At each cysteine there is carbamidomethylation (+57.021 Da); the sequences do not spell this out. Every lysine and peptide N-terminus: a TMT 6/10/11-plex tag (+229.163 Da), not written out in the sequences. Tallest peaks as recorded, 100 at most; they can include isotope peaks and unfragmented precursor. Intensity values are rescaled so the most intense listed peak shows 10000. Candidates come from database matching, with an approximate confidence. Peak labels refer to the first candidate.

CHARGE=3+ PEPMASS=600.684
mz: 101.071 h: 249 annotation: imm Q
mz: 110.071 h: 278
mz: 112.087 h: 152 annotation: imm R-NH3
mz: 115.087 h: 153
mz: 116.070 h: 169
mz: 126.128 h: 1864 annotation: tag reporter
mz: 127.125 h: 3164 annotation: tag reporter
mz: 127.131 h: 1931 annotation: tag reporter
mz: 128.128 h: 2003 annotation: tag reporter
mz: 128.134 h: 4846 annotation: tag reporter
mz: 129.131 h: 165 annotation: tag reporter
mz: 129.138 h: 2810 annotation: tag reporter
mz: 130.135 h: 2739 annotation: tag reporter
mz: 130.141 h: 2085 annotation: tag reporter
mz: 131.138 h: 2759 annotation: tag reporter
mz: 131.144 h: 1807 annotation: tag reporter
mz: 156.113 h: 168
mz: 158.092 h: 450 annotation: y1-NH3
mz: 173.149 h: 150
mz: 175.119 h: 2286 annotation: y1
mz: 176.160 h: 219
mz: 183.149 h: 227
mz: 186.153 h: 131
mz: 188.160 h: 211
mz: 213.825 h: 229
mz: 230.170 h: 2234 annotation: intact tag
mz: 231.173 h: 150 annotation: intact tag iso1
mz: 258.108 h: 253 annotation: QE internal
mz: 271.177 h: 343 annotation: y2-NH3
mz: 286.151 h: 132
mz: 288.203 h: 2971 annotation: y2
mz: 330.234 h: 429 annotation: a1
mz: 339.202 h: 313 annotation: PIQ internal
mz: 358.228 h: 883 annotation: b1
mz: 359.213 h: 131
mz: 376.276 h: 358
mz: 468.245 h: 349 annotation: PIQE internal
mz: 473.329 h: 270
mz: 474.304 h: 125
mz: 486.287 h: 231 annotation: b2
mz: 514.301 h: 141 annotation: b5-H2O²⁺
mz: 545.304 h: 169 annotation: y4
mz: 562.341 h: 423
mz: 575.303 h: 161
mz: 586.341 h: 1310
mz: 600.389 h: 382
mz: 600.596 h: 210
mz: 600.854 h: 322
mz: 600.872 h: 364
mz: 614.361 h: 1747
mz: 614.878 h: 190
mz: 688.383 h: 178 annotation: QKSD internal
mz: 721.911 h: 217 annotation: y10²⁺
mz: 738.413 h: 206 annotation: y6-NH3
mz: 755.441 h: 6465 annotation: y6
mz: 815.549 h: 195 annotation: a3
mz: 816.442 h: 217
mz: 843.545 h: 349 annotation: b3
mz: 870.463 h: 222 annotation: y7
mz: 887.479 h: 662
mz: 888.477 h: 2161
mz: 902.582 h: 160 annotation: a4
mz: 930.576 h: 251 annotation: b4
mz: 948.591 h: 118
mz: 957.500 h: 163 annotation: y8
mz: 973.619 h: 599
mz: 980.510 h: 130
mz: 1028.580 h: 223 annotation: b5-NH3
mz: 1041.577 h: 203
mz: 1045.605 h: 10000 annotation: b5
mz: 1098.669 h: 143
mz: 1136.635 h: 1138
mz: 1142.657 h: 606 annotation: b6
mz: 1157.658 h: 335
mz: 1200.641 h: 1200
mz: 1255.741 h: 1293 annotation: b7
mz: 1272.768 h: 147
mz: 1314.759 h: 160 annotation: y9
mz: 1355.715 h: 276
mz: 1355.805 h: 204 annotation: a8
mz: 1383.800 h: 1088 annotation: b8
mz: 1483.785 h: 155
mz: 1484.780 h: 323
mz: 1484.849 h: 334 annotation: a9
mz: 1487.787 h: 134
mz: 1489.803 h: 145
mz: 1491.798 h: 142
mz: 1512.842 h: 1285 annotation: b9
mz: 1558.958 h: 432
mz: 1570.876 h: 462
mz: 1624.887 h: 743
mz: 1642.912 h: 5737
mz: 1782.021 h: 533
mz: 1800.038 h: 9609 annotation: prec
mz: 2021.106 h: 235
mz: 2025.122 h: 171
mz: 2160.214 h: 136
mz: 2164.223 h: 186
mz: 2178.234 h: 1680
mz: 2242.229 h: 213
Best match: QQKSDPIQEIR
Confidence: firm, 99%
Other possibilities: n/a
Cleavages seen: 10 of 10; Neutral mass: 1799.030 Da; Stretches of unproven order: none

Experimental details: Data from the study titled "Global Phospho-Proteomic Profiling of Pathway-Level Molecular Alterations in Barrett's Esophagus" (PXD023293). The sample was prepared from Homo sapiens. Conditions of this sample: material: esophageal biopsy; multiplexed: Barrett's esophagus, paired adjacent normal and non-Barrett's control biopsies. The protease used was trypsin. Acquisition instrument: Q Exactive HF-X. Fragment m/z values are singly charged equivalents where a charge could be assigned, and as recorded otherwise.